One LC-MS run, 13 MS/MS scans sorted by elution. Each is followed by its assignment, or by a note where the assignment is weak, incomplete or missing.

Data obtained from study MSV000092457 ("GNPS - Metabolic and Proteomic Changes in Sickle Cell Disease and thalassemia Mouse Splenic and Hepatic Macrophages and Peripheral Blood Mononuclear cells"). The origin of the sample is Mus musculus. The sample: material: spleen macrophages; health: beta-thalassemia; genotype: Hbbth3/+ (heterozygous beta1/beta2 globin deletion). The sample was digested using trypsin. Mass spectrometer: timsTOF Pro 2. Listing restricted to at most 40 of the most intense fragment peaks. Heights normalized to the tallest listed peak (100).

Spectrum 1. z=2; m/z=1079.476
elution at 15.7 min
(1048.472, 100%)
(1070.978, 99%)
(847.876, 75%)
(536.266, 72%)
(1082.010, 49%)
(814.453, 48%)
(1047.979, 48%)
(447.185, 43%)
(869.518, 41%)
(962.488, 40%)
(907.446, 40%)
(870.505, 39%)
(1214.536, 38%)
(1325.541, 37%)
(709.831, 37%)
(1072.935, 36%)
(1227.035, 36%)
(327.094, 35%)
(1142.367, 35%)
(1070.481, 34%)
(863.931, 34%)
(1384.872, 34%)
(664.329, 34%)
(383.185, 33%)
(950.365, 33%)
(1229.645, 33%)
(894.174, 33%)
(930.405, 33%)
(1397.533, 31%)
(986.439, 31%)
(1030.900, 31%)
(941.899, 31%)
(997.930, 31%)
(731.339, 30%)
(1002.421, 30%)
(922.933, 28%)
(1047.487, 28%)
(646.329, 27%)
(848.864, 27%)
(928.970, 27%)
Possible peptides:
1) LGEM[+15.9949]W[+31.9898]NNTAADDKQPYEK (0.35)
Fragment annotation: b4 at 447.185, y4 at 536.266, y5-H2O at 646.329, y5 at 664.329, y14-NH3(2+) at 847.876, y7 at 907.446, b16(2+) at 941.899, precursor-H2O(2+) at 1070.481, precursor-NH3(2+) at 1070.978

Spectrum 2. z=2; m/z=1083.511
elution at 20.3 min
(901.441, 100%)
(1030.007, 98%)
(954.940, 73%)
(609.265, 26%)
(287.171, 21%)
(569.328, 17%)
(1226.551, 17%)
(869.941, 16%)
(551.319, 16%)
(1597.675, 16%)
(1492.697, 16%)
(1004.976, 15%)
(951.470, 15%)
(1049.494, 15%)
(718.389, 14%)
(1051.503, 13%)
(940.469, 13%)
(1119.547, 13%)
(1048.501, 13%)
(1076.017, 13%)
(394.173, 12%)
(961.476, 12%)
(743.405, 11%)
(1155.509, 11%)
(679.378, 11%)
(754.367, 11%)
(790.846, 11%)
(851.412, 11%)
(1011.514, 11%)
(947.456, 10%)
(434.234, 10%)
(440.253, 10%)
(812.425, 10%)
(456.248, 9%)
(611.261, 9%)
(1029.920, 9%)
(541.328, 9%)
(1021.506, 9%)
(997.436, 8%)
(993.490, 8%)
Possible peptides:
1) ASVPTIQDQASAM[+31.9898]QLSQC[+57.0215]AK (0.35)
Fragment annotation: b5 at 456.248, b6-H2O at 551.319, b6 at 569.328, b7-H2O at 679.378, y14-NH3(2+) at 790.846, b8 at 812.425, b9 at 940.469, y17(2+) at 954.940, b10-H2O at 993.490, y8 at 997.436, b10 at 1011.514, y10 at 1155.509, y11 at 1226.551, y14 at 1597.675

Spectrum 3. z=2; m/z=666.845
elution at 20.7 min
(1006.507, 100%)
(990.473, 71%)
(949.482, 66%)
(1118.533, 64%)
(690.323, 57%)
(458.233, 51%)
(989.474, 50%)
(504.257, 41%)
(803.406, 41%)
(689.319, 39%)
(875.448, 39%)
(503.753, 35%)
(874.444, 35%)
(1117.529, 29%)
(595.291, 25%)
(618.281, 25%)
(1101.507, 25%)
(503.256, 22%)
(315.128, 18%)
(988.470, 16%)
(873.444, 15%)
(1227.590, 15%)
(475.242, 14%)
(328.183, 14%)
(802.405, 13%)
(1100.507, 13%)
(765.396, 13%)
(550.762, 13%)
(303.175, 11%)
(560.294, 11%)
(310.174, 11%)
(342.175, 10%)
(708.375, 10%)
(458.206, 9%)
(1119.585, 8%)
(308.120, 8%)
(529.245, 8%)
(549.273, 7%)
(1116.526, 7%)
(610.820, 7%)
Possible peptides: no reliable match

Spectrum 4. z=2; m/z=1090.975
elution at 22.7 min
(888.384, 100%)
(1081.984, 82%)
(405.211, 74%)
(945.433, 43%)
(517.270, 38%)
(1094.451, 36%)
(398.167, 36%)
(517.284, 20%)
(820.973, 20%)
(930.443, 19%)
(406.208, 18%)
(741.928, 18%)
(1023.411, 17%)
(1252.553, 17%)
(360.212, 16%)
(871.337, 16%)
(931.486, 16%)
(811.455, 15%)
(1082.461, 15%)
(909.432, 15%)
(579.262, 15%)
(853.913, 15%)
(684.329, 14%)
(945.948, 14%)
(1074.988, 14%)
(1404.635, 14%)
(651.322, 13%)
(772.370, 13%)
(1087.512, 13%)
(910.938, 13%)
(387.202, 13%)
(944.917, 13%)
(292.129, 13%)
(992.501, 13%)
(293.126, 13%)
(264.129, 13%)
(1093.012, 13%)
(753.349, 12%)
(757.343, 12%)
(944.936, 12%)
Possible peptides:
1) QYLPGNEQGVAC[+57.0215]SGSDPSWK selected as M+1 (0.60)
2) QYLPGN[+0.9840]EQGVAC[+57.0215]SGSDPSWK (0.05)
A deamidated peptide is hard to tell from a heavier isotope of the unmodified one.
Fragment annotation, assuming the first: b2 at 292.129, b3-H2O at 387.202, internal PGNE at 398.167, b3 at 405.211, y4 at 517.270, y17(2+) at 888.384, b8 at 930.443, y18(2+) at 944.936, y18(2+) isotope at 945.433, y9 at 1023.411, precursor-NH3(2+) at 1081.984, y10 at 1094.451, b13 at 1404.635

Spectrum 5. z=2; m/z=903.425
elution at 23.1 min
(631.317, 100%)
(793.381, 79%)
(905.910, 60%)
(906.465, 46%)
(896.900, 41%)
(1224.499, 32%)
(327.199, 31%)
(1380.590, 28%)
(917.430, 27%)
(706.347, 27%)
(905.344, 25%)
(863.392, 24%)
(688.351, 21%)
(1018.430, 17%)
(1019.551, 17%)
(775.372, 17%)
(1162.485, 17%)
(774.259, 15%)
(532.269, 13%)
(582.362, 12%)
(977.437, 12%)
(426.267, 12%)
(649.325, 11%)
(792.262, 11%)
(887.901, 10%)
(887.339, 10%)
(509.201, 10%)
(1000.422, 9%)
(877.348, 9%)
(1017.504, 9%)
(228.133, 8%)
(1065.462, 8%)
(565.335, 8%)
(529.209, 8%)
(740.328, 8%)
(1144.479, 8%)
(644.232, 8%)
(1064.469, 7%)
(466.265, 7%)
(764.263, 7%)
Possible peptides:
1) INVVGVC[+57.0215]SNPSGLC[+57.0215]SDK (0.99)
Calculated monoisotopic mass: 1804.8448 Da
Protein: Ear6 protein (Ear6, Q923L7)
Fragment annotation: b2 at 228.133, b3 at 327.199, b4 at 426.267, b5-NH3 at 466.265, y4 at 509.201, b6-NH3 at 565.335, b6 at 582.362, y14(2+) at 740.328, y8 at 863.392, y9 at 977.437, y10 at 1064.469, y11 at 1224.499, y13 at 1380.590

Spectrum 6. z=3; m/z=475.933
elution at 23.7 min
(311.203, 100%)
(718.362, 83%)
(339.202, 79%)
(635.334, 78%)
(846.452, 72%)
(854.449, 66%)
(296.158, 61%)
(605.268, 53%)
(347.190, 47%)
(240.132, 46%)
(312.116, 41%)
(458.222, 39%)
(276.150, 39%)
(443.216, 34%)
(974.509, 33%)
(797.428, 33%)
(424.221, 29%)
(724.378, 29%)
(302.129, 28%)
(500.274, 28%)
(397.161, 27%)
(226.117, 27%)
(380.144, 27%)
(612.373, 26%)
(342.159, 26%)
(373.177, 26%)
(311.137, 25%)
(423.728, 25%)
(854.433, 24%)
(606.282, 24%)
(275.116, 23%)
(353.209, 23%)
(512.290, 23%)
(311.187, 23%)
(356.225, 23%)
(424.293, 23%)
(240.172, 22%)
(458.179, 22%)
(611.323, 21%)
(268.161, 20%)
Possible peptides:
1) LAT[-18.0106]ALQKLEEAEK (0.80)
Fragment annotation: internal AT[-18.0106]A at 226.117, a3 at 240.172, b3 at 268.161, y2 at 276.150, a4 at 311.203, b4 at 339.202, y3 at 347.190, y7(2+) at 423.728, y4-H2O at 458.222, y5 at 605.268, y6 at 718.362, y7 at 846.452, y8 at 974.509

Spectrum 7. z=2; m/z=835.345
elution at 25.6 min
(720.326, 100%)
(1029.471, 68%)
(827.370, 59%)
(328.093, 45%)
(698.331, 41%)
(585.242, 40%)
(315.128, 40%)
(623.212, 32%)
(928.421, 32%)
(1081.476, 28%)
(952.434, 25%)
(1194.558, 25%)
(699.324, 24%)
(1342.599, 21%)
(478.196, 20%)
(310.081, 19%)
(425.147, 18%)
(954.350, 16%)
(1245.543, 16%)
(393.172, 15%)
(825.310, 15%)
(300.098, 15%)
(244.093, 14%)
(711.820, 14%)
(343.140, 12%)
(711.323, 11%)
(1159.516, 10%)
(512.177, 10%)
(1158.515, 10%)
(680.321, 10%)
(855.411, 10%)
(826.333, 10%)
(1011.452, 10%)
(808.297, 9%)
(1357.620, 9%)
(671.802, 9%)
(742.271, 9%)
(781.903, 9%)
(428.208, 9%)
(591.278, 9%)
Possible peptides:
1) C[+39.9949]SPPSETTELSC[+57.0215]YR (0.75)
Fragment annotation: a3 at 300.098, b3-H2O at 310.081, b3 at 328.093, b4 at 425.147, b5 at 512.177, y4 at 585.242, b6-H2O at 623.212, y11(2+) at 671.802, y5-H2O at 680.321, y5 at 698.331, y12-H2O(2+) at 711.323, y12-NH3(2+) at 711.820, y12(2+) at 720.326, b7 at 742.271, b8-H2O at 825.310, precursor-H2O(2+) at 826.333, y6 at 827.370, y7 at 928.421, b9-H2O at 954.350, y8-H2O at 1011.452, y8 at 1029.471, y9 at 1158.515, y9 isotope at 1159.516, y10 at 1245.543, y11 at 1342.599

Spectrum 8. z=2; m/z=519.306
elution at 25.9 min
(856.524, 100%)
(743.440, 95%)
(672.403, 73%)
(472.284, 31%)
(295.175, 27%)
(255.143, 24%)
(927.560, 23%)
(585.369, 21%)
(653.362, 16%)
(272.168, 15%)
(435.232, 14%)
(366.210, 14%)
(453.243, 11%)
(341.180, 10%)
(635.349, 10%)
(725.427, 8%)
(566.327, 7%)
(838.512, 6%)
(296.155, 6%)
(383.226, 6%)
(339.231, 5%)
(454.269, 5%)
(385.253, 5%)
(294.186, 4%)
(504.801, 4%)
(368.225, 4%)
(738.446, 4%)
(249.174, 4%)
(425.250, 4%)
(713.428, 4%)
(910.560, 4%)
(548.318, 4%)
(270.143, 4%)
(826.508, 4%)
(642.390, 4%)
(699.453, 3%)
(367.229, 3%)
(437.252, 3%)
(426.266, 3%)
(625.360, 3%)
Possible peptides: unknown

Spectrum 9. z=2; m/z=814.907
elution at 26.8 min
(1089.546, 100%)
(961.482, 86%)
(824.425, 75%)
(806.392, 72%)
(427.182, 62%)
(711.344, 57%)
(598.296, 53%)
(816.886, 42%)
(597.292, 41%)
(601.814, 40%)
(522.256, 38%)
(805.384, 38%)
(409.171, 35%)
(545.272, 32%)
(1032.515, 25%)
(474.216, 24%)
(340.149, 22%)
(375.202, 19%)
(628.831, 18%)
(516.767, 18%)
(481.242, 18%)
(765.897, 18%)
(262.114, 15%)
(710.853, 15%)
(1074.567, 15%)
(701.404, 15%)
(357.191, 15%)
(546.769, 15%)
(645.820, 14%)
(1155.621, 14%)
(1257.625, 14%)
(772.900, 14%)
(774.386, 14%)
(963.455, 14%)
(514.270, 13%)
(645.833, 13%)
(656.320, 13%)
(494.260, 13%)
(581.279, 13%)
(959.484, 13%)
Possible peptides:
1) EVE[-18.0106]SIGAHLNAYSTR (0.35)
2) E[-18.0106]VESIGAHLNAYSTR (0.35)
3) EVES[-18.0106]IGAHLNAYSTR (0.20)
The peaks do not settle the modification site.
Protein: Cytochrome b-c1 complex subunit 1, mitochondrial (Uqcrc1, Q9CZ13)
Fragment annotation, assuming the first: b3 at 340.149, b4-H2O at 409.171, b4 at 427.182, y8(2+) at 481.242, b10(2+) at 516.767, b5-H2O at 522.256, y10(2+) at 545.272, b6 at 597.292, y11(2+) at 601.814, y6 at 711.344, b8 at 805.384, precursor-NH3(2+) at 806.392, y7 at 824.425, y8 at 961.482, b10 at 1032.515, y10 at 1089.546

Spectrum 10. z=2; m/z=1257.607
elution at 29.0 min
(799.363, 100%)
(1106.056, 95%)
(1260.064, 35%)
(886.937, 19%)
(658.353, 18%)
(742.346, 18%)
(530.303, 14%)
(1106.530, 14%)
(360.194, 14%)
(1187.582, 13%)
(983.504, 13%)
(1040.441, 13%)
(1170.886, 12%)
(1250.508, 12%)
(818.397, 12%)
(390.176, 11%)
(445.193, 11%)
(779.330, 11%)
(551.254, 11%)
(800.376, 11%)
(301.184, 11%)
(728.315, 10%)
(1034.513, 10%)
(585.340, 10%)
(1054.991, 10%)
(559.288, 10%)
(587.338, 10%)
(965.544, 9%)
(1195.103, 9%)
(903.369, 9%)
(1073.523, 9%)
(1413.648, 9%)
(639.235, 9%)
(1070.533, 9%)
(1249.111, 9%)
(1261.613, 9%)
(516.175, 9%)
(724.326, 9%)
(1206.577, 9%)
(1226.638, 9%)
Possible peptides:
1) C[+39.9949]KEDLILQSEQIQQC[+57.0215]QAVQGR (0.35)
Fragment annotation: y3 at 360.194, b4 at 516.175, y5 at 530.303, y6 at 658.353, b6-H2O at 724.326, b6 at 742.346, y7 at 818.397, y15(2+) at 886.937, b8 at 983.504, b9 at 1070.533, y10 at 1187.582, precursor-NH3(2+) at 1249.111

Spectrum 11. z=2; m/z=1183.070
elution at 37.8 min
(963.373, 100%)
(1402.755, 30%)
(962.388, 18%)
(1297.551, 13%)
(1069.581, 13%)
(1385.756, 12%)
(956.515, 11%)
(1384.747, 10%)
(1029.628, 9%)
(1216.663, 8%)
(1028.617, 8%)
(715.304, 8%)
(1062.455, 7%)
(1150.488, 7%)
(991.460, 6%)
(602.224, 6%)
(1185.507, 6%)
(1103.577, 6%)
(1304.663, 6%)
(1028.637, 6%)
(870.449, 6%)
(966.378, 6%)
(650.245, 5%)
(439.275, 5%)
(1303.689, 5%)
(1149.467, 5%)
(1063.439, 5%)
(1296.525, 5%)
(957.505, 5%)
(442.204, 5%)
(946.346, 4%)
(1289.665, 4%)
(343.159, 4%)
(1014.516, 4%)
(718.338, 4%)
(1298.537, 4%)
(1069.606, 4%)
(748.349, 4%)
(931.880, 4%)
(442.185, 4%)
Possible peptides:
1) SLGLKDDNIIFSVPTDQC[+57.0215]IDN[+0.9840] (0.45)
2) SLGLKDDNIIFSVPTDQ[+0.9840]C[+57.0215]IDN (0.35)
The peaks do not settle the modification site.
Protein: Neutrophil gelatinase-associated lipocalin (Lcn2, P11672)
Fragment annotation, assuming the first: internal DNI at 343.159, internal PTDQC[+57.0215] at 602.224, y5 at 650.245, internal PTDQC[+57.0215]I at 715.304, y8-NH3 at 946.346, b9 at 956.515, y8 at 963.373, y9 at 1062.455, b10 at 1069.581, y10 at 1149.467, b11 at 1216.663, y11 at 1296.525, b12 at 1303.689, b13-H2O at 1384.747, b13-NH3 at 1385.756, b13 at 1402.755

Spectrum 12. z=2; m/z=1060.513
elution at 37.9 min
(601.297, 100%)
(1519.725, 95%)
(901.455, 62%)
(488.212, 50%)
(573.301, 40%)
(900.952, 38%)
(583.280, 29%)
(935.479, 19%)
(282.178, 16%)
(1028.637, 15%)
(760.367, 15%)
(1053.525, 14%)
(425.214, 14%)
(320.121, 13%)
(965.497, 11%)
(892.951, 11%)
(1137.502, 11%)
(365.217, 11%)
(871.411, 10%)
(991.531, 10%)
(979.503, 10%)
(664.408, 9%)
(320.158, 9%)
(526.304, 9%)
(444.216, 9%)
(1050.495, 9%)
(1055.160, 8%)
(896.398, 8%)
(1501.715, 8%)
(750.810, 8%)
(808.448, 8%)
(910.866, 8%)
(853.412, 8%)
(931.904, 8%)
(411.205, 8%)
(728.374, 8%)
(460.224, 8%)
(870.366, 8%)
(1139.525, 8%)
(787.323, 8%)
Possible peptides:
1) TW[+31.9898]PALPATLDSAFEDPQTK (0.40)
Fragment annotation: b2 at 320.121, b4 at 488.212, a5 at 573.301, b5-H2O at 583.280, b5 at 601.297, y14(2+) at 760.367, y17(2+) at 900.952, y17(2+) isotope at 901.455, y10 at 1137.502, y14-H2O at 1501.715, y14 at 1519.725

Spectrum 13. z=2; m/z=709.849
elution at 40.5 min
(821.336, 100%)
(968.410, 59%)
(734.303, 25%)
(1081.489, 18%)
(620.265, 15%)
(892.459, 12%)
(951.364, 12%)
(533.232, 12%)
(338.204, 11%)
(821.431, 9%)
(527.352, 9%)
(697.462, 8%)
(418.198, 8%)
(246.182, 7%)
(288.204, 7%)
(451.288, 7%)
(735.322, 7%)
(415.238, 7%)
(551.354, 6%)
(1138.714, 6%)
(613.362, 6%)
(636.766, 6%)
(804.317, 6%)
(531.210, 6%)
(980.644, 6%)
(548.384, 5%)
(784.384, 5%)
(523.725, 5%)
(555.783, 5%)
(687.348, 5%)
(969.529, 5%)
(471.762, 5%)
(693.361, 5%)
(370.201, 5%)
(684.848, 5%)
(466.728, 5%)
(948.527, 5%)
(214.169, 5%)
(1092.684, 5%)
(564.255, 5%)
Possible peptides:
1) [-18.0106]-ELILFSNSDNER (0.70)
Fragment annotation: b3 at 338.204, y3 at 418.198, b4 at 451.288, y4 at 533.232, y5 at 620.265, y6 at 734.303, y7-NH3 at 804.317, y7 at 821.336, y8-NH3 at 951.364, y8 at 968.410, y9 at 1081.489